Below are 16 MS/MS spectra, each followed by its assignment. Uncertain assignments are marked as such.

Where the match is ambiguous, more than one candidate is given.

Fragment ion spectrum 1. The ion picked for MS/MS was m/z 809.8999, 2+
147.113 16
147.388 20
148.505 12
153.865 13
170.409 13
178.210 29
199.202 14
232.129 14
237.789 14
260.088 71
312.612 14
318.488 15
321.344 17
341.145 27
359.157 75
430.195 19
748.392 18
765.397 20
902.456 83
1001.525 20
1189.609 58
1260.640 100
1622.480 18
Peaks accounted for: 147.113 -> y1, 260.088 -> b2, 341.145 -> b3-H2O, 359.157 -> b3, 430.195 -> b4, 765.397 -> y7, 902.456 -> y8, 1001.525 -> y9, 1189.609 -> y11, 1260.640 -> y12
Putative peptide: (+43.01)-DTVASTVHTTVDTTK
Estimated confidence: 85%
Chemical formula: C66H111N19O28
Monoisotopic mass: 1617.7846 Da
Species: Trichoplusia ni
Observed mass: 1617.785 Da

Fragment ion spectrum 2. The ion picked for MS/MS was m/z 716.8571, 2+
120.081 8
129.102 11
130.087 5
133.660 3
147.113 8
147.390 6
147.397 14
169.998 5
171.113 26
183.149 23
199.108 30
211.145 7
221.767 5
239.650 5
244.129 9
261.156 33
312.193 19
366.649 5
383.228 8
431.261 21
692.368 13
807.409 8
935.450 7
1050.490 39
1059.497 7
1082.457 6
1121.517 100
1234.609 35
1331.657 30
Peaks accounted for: 120.081 -> F immonium, 129.102 -> y1-H2O, 130.087 -> y1-NH3, 147.113 -> y1, 171.113 -> a2, 183.149 -> internal PI-CO, 199.108 -> b2, 211.145 -> internal PI, 244.129 -> y2-NH3, 261.156 -> y2, 312.193 -> b3, 383.228 -> b4, 431.261 -> y4, 692.368 -> y6, 807.409 -> y7, 935.450 -> y8, 1050.490 -> y9, 1121.517 -> y10, 1234.609 -> y11, 1331.657 -> y12
Putative peptide: TPIADQN(+0.98)NFGINK
Estimated confidence: 95%
Chemical formula: C62H97N17O22
Monoisotopic mass: 1431.6994 Da
Species: Trichoplusia ni
Observed mass: 1431.700 Da

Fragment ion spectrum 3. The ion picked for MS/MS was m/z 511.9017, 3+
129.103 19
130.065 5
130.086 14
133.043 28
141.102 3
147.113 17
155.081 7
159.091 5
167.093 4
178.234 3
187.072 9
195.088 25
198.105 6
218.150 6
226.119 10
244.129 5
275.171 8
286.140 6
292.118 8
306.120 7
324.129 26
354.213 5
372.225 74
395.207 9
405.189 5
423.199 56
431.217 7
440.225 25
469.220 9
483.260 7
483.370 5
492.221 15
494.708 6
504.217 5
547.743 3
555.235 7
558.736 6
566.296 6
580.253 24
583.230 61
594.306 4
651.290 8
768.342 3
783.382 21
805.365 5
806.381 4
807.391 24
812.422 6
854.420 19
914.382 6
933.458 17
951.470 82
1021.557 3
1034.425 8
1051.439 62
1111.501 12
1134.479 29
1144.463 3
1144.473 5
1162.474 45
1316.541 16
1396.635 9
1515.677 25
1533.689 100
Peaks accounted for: 129.103 -> y1-H2O, 130.086 -> y1-NH3, 133.043 -> C(cam) immonium, 147.113 -> y1, 155.081 -> internal PG, 159.091 -> W immonium, 167.093 -> a2, 187.072 -> internal GE, 195.088 -> b2, 218.150 -> y2, 226.119 -> internal QP, 275.171 -> y3, 286.140 -> internal GEV, 292.118 -> b5 2+, 306.120 -> b3-H2O, 324.129 -> b3, 354.213 -> y4-H2O, 372.225 -> y4, 395.207 -> a4, 405.189 -> b4-H2O, 423.199 -> b4, 469.220 -> internal WQPG, 483.260 -> y5-NH3, 547.743 -> y10-NH3 2+, 555.235 -> a5, 580.253 -> internal PAN(-17.03)WQ, 583.230 -> b5, 783.382 -> y7, 854.420 -> y8, 951.470 -> y9, 1034.425 -> b9, 1111.501 -> y10, 1134.479 -> a10, 1144.463 -> b10-H2O, 1162.474 -> b10, 1316.541 -> b12, 1396.635 -> y13, 1533.689 -> parent
Putative peptide: HGEVC(+57.02)PAN(-17.03)WQPGAK
Estimated confidence: 45%
Other candidates: HGEVC(+57.02)PANWQ(-17.03)PGAK [25%]
Observed mass: 1532.683 Da

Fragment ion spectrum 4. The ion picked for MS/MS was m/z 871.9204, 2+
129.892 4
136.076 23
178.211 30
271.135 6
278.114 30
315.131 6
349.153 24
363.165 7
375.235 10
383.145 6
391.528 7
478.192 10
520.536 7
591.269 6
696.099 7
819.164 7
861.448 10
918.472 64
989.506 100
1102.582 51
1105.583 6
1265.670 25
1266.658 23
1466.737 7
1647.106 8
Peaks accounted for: 136.076 -> Y immonium, 278.114 -> b2, 315.131 -> internal NAE, 349.153 -> b3, 375.235 -> y3, 478.192 -> b4, 861.448 -> y8, 918.472 -> y9, 989.506 -> y10, 1102.582 -> y11, 1265.670 -> y12
Putative peptide: YNAEYIAGGSVQN(+0.98)SLR
Estimated confidence: 90%
Other candidates: YNAEYIAGGSVQ(+0.98)NSLR [5%]
Chemical formula: C75H115N21O27
Monoisotopic mass: 1741.8271 Da
Species: Trichoplusia ni
Observed mass: 1741.826 Da

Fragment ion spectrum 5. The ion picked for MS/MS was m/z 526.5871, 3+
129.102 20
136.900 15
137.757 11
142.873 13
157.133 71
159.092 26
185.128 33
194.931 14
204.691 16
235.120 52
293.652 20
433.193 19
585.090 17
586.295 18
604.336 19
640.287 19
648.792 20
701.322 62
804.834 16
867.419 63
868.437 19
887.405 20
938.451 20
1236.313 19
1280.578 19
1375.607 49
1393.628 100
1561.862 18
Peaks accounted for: 129.102 -> y1-H2O, 157.133 -> a2, 159.092 -> W immonium, 185.128 -> b2, 235.120 -> internal PH, 293.652 -> y6 2+, 586.295 -> y6, 648.792 -> y12 2+, 701.322 -> y7, 887.405 -> y8, 1375.607 -> y13-H2O, 1393.628 -> y13
Putative peptide: LAPHNSAWN(+0.98)HGSGTK
Estimated confidence: 90%
Chemical formula: C68H100N22O22
Monoisotopic mass: 1576.7383 Da
Species: Trichoplusia ni
Observed mass: 1576.739 Da

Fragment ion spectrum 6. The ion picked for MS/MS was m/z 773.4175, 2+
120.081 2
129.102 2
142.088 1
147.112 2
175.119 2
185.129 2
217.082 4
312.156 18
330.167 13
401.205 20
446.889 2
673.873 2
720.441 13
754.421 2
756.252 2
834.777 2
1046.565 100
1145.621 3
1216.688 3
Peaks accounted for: 175.119 -> y1, 185.129 -> internal IA, 217.082 -> b2, 312.156 -> b3-H2O, 330.167 -> b3, 401.205 -> b4, 720.441 -> y6, 1046.565 -> y9
Putative peptide: DTIAVPNN(+0.98)GYVIIR
Estimated confidence: 85%
Other candidates: DTIAVPN(+0.98)NGYVIIR [5%]
Chemical formula: C69H112N18O22
Monoisotopic mass: 1544.8199 Da
Observed mass: 1544.820 Da

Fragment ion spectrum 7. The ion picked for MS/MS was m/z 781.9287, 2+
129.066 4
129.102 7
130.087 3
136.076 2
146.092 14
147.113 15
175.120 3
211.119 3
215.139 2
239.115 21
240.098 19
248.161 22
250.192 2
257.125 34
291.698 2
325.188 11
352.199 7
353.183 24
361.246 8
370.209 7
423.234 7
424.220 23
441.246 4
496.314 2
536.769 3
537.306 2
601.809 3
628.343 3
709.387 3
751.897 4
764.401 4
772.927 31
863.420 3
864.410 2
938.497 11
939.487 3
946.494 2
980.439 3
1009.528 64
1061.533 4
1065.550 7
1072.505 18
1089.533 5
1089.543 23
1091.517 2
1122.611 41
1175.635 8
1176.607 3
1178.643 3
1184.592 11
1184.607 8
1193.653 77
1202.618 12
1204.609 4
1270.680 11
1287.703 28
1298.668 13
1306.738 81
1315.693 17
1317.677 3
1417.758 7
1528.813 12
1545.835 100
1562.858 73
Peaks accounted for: 129.102 -> y1-H2O, 130.087 -> y1-NH3, 147.113 -> y1, 215.139 -> internal LT, 239.115 -> b2-H2O, 240.098 -> b2-NH3, 248.161 -> y2, 257.125 -> b2, 352.199 -> b3-H2O, 353.183 -> b3-NH3, 361.246 -> y3, 370.209 -> b3, 423.234 -> b4-H2O, 424.220 -> b4-NH3, 441.246 -> b4, 537.306 -> b5-NH3, 709.387 -> y13-NH3 2+, 772.927 -> parent-H2O 2+, 1009.528 -> y9, 1061.533 -> a10, 1072.505 -> b10-NH3, 1089.533 -> b10, 1122.611 -> y10, 1175.635 -> y11-H2O, 1184.607 -> b11-H2O, 1193.653 -> y11, 1202.618 -> b11, 1287.703 -> a12, 1298.668 -> b12-NH3, 1306.738 -> y12, 1315.693 -> b12, 1417.758 -> y13-NH3, 1562.858 -> parent
Putative peptide: QQIAIANAQELLTK plus a sodium ion in place of a proton (+21.982 Da), site not determined
Estimated confidence: 90%
Observed mass: 1561.843 Da

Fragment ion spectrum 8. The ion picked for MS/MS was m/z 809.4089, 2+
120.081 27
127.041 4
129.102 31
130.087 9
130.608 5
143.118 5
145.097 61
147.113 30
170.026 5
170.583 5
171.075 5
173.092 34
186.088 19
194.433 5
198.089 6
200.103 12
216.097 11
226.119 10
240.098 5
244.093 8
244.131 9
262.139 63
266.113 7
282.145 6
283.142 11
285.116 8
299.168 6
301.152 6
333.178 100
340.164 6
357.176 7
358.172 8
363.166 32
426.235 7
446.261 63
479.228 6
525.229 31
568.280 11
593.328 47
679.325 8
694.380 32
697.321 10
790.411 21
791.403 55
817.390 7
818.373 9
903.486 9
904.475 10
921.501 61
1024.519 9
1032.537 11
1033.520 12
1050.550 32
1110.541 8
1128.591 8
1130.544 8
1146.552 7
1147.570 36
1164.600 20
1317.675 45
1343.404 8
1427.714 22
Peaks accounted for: 120.081 -> F immonium, 129.102 -> y1-H2O, 130.087 -> y1-NH3, 145.097 -> a2, 147.113 -> y1, 173.092 -> b2, 186.088 -> internal QG, 198.089 -> internal NT-H2O, 200.103 -> internal AQ, 216.097 -> internal NT, 244.131 -> y2-H2O, 262.139 -> y2, 283.142 -> b3-H2O, 301.152 -> b3, 333.178 -> y3, 340.164 -> b4-H2O, 357.176 -> internal ELN, 358.172 -> b4, 363.166 -> internal NTF, 446.261 -> y4, 568.280 -> b6, 593.328 -> y5, 694.380 -> y6, 697.321 -> b7, 790.411 -> y7-H2O, 791.403 -> y7-NH3, 903.486 -> y8-H2O, 904.475 -> y8-NH3, 921.501 -> y8, 1032.537 -> y9-H2O, 1033.520 -> y9-NH3, 1050.550 -> y9, 1130.544 -> y10-NH3, 1147.570 -> y10, 1317.675 -> y12, 1427.714 -> y13-H2O
Putative peptide: TAQGLN(-17.03)ELNTFLADK
Estimated confidence: 70%
Observed mass: 1616.803 Da

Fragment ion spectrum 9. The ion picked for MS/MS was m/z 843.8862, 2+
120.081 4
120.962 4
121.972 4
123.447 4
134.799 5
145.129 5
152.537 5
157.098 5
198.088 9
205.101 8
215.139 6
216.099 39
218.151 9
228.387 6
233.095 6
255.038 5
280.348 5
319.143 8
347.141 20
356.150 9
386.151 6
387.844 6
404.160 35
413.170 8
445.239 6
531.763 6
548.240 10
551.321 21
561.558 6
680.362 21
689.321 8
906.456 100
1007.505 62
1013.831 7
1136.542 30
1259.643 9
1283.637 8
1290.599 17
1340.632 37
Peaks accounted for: 120.081 -> F immonium, 198.088 -> b2-H2O, 205.101 -> internal TM-CO, 216.099 -> b2, 218.151 -> y2, 233.095 -> internal TM, 319.143 -> a3, 347.141 -> b3, 386.151 -> b4-H2O, 404.160 -> b4, 413.170 -> internal PEEG, 551.321 -> y5, 680.362 -> y6, 906.456 -> y8, 1007.505 -> y9, 1136.542 -> y10, 1283.637 -> y11, 1340.632 -> y12
Putative peptide: (+43.01)-ATMGFETPEEGYLAK
Estimated confidence: 90%
Chemical formula: C74H111N17O26S
Monoisotopic mass: 1685.7607 Da
Observed mass: 1685.758 Da

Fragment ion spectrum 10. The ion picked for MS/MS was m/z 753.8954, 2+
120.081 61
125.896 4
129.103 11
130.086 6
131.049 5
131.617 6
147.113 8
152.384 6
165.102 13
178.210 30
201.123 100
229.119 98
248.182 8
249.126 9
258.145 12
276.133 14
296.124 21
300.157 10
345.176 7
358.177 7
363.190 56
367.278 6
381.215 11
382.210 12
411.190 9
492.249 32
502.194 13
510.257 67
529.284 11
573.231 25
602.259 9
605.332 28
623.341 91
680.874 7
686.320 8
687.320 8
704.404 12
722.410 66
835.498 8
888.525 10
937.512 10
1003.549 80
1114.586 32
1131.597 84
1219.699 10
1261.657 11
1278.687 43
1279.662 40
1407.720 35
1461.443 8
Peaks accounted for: none made
Putative peptide: no peptide assigned
Observed mass: 1505.776 Da

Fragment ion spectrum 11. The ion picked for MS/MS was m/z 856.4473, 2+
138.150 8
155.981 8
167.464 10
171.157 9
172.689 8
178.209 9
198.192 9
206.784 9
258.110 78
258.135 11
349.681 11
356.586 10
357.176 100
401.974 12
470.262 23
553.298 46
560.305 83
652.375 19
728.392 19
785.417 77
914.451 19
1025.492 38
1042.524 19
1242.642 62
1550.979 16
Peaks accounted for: 258.110 -> b2, 357.176 -> b3, 470.262 -> b4, 553.298 -> b5-H2O, 560.305 -> y6, 652.375 -> b6-H2O, 728.392 -> y8, 785.417 -> y9, 914.451 -> y10, 1025.492 -> y11-NH3, 1042.524 -> y11, 1242.642 -> y13
Putative peptide: (+43.01)-DVVLTVQEGPAPAGSTK
Estimated confidence: 85%
Chemical formula: C73H122N20O27
Monoisotopic mass: 1710.8788 Da
Species: Trichoplusia ni
Observed mass: 1710.880 Da

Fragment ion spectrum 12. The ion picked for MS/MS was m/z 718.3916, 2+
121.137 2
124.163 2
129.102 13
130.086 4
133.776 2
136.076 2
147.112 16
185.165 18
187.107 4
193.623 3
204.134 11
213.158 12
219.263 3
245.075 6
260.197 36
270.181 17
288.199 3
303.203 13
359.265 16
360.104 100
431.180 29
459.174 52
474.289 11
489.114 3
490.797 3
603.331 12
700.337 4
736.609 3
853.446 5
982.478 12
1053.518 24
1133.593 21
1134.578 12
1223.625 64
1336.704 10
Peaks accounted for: 129.102 -> y1-H2O, 130.086 -> y1-NH3, 147.112 -> y1, 185.165 -> a2, 187.107 -> y2-NH3, 204.134 -> y2, 213.158 -> b2, 270.181 -> b3, 303.203 -> y3, 853.446 -> y9, 982.478 -> y10, 1053.518 -> y11, 1133.593 -> b12, 1223.625 -> y13, 1336.704 -> y14
Putative peptide: VLGLAEATAIGDVGK, carrying a sodium ion in place of a proton (+21.982 Da) at an undetermined site
Estimated confidence: 90%
Observed mass: 1434.769 Da

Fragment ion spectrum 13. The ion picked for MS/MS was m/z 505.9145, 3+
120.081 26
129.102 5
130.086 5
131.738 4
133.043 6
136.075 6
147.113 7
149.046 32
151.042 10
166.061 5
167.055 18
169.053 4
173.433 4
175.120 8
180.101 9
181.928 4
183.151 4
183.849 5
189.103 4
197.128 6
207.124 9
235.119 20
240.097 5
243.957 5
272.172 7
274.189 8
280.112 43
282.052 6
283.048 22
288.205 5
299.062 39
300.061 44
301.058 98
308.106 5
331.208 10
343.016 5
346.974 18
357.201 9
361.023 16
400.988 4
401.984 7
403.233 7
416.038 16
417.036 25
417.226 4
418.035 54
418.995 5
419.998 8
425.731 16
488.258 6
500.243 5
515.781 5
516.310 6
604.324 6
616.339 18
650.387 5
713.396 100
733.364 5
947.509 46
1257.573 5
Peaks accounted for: 120.081 -> F immonium, 133.043 -> a1, 175.120 -> y1, 280.112 -> a2, 308.106 -> b2, 331.208 -> y3, 357.201 -> y7 2+, 425.731 -> y8 2+, 616.339 -> y6, 713.396 -> y7, 947.509 -> y9
Putative peptide: C(+57.02)FLM(+15.99)PHPGLDVGR at M+1
Estimated confidence: 99%
Chemical formula: C66H103N19O18S2
Monoisotopic mass: 1513.7170 Da
Species: Trichoplusia ni
Observed mass: 1514.722 Da (M+1 peak)

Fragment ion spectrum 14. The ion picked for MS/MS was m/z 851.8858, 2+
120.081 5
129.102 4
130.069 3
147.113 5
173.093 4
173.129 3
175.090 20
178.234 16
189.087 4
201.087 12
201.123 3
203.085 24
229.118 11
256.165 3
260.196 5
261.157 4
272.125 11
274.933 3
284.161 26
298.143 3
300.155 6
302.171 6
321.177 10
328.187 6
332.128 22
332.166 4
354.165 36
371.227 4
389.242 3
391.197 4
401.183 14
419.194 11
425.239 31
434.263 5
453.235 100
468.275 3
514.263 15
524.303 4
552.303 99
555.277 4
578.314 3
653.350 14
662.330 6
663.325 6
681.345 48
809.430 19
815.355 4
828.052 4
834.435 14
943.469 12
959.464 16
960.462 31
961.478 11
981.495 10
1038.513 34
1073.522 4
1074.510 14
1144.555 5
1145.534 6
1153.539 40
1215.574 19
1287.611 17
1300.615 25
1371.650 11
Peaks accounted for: 120.081 -> F immonium, 129.102 -> y1-H2O, 147.113 -> y1, 175.090 -> a2, 203.085 -> b2, 260.196 -> y2, 272.125 -> internal AEA, 332.128 -> b3, 371.227 -> y3-H2O, 389.242 -> y3, 419.194 -> internal AEAF, 552.303 -> y4, 653.350 -> y5, 809.430 -> y7, 981.495 -> y9, 1038.513 -> y10, 1153.539 -> y11, 1300.615 -> y12, 1371.650 -> y13
Putative peptide: MAEAFN(+0.98)GGDGVTYELK
Estimated confidence: 99%
Chemical formula: C74H111N17O27S
Monoisotopic mass: 1701.7556 Da
Species: Trichoplusia ni
Observed mass: 1701.757 Da

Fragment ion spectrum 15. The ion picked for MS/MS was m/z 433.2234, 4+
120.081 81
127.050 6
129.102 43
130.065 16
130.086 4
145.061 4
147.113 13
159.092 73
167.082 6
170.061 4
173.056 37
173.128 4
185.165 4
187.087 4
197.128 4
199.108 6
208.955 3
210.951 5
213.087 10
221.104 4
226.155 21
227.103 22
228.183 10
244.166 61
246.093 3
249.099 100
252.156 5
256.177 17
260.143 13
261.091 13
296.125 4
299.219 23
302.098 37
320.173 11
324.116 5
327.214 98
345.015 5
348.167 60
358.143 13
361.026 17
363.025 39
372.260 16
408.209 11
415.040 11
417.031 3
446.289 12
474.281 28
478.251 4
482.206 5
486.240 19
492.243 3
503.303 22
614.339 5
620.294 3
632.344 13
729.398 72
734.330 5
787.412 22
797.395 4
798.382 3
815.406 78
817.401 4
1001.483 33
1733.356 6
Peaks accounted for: 120.081 -> b2-NH3 2+, 129.102 -> y1-H2O, 130.086 -> y1-NH3, 147.113 -> y1, 159.092 -> W immonium, 199.108 -> internal PE-CO, 213.087 -> internal ET(-18.01), 226.155 -> y2-H2O, 227.103 -> internal PE, 228.183 -> a2, 244.166 -> y2, 252.156 -> y4 2+, 256.177 -> b2, 260.143 -> internal MK, 261.091 -> internal EM, 299.219 -> a3, 327.214 -> b3, 358.143 -> internal PEM, 372.260 -> y3, 408.209 -> b7 2+, 446.289 -> a4, 474.281 -> b4, 486.240 -> internal PEMK, 492.243 -> y12 3+, 503.303 -> y4, 614.339 -> y5-H2O, 620.294 -> y10-NH3 2+, 632.344 -> y5, 729.398 -> y6, 787.412 -> a7, 797.395 -> b7-H2O, 798.382 -> b7-NH3, 815.406 -> b7, 1001.483 -> b8
Putative peptide: RVAFET(-18.01)EWPEMKPK
Estimated confidence: 40%
Other candidates: RVAFE(-18.01)TEWPEMKPK [30%]; RVAFETE(-18.01)WPEMKPK [20%]
Species: Trichoplusia ni
Observed mass: 1728.864 Da

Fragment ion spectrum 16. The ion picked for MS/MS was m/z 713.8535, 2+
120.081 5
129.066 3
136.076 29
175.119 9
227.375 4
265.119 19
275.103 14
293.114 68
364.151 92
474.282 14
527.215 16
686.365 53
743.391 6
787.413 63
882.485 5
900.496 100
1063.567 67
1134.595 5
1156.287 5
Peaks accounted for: 136.076 -> Y immonium, 175.119 -> y1, 265.119 -> a2, 275.103 -> b2-H2O, 293.114 -> b2, 364.151 -> b3, 474.282 -> y3, 527.215 -> b4, 686.365 -> y5, 787.413 -> y6, 882.485 -> y7-H2O, 900.496 -> y7, 1063.567 -> y8, 1134.595 -> y9
Putative peptide: (+27.99)-TYAYLTPDLWR
Estimated confidence: 90%
Chemical formula: C68H95N15O19
Monoisotopic mass: 1425.6929 Da
Observed mass: 1425.692 Da

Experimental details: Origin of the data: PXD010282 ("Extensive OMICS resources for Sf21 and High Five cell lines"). The study's record names Spodoptera frugiperda and Trichoplusia ni. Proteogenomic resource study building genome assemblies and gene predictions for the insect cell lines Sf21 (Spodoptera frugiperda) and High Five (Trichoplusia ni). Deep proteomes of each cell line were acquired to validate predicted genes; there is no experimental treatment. Cleaved with trypsin. These are deconvoluted peaks, so an ion of higher charge, the precursor included, can appear at its 1+ m/z.